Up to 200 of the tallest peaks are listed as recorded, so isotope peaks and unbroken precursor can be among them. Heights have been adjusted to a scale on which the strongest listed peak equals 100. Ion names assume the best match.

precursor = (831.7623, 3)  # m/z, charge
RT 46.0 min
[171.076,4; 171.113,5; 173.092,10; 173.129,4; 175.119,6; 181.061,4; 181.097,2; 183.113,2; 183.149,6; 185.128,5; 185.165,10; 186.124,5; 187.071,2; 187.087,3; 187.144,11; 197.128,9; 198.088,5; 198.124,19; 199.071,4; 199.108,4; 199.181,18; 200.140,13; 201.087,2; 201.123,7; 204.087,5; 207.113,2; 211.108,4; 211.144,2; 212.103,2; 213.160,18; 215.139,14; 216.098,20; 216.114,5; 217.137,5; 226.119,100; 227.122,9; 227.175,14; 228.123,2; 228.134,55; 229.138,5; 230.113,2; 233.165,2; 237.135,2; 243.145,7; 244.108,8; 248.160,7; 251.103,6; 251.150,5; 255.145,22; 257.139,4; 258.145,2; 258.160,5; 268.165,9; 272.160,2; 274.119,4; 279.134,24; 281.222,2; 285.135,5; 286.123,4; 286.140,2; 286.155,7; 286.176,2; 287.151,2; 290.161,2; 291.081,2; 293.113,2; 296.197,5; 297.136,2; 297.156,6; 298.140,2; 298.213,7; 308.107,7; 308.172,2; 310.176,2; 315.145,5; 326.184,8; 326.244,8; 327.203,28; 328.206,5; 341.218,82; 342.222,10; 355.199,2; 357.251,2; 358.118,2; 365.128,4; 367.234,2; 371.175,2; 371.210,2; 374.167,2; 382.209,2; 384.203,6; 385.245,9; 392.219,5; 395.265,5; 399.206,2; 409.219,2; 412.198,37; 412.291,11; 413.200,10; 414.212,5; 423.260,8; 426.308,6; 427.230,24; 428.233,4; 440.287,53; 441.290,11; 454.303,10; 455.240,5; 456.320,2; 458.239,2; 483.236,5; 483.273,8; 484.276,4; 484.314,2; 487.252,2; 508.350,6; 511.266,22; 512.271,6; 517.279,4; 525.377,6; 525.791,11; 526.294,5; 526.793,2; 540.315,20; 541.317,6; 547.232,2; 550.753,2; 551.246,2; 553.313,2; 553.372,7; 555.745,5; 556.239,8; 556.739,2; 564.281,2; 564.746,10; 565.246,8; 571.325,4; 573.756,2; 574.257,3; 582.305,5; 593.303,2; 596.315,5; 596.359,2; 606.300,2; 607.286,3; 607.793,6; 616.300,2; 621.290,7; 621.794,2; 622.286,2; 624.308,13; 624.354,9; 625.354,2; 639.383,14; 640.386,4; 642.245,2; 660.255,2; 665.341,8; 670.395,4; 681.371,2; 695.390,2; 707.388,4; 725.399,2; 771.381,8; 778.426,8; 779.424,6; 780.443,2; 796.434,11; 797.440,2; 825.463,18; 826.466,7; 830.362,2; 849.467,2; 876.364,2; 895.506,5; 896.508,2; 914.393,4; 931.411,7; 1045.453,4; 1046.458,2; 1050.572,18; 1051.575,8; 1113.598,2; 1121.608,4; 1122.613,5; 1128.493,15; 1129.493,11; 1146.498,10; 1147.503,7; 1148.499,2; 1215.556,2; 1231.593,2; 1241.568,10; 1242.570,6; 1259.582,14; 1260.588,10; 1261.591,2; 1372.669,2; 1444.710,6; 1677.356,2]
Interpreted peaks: 198.088: b2-H2O, 199.071: b2-NH3, 216.098: b2, 237.135: y2-H2O, 255.145: y2, 268.165: internal LTA-H2O, 272.160: internal TGI, 286.176: internal LTA, 297.156: internal APQ, 298.213: internal LIA, 308.172: y3-H2O, 326.184: y3, 365.128: internal FC(+57.02)G, 374.167: b4, 385.245: internal GTLI, 395.265: internal LIAP, 409.219: y4-H2O, 412.198: internal PQW, 413.200: internal PQW M+1, 414.212: internal QWV, 427.230: y4, 428.233: y4 M+1, 455.240: internal GIHF, 483.236: internal APQW, 487.252: b5, 511.266: internal PQWV, 512.271: internal PQWV M+1, 517.279: y9-NH3(2+), 525.791: y9(2+), 526.294: y9(2+) M+1, 526.793: y9(2+) M+2, 540.315: y5, 541.317: y5 M+1, 564.746: b11-H2O(2+), 565.246: b11-H2O(2+) M+1, 573.756: b11(2+), 574.257: b11(2+) M+1, 596.315: a6, 606.300: b6-H2O, 607.286: b6-NH3, 621.290: b12-H2O(2+), 621.794: b12-H2O(2+) M+1, 624.308: b6, 624.354: internal PQWVL, 625.354: internal PQWVL M+1, 639.383: y6, 640.386: y6 M+1, 725.399: internal PQWVLT, 771.381: b7, 825.463: y7, 826.466: y7 M+1, 931.411: b8, 1045.453: b10, 1046.458: b10 M+1, 1050.572: y9, 1051.575: y9 M+1, 1121.608: y10, 1122.613: y10 M+1, 1128.493: b11-H2O, 1129.493: b11-H2O M+1, 1146.498: b11, 1147.503: b11 M+1, 1148.499: b11 M+2, 1231.593: a12, 1241.568: b12-H2O, 1242.570: b12-H2O M+1, 1259.582: b12, 1260.588: b12 M+1, 1261.591: b12 M+2, 1372.669: b13
Ranked matches:
1. TNTGIHFC(+57.02)GGTLIAPQWVLTAVH [99%]
Elemental formula: C113H173N31O31S; Calculated mass: 2492.2634 Da; Precursor mass error: +0.6 ppm; Cleavages seen: 17 of 22; Precursor neutral mass: 2492.265 Da; Specificity: one end was not made by the enzyme; Order taken from the database: T1-N2, T3-G4, P15-Q16, V22-H23

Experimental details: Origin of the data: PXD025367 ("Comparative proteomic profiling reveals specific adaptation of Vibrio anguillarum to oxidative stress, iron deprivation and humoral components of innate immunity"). Experimental condition: organism: Vibrio anguillarum. Digestion of the proteins employed trypsin. For these measurements the instrument was Q Exactive and fragmentation was done by HCD.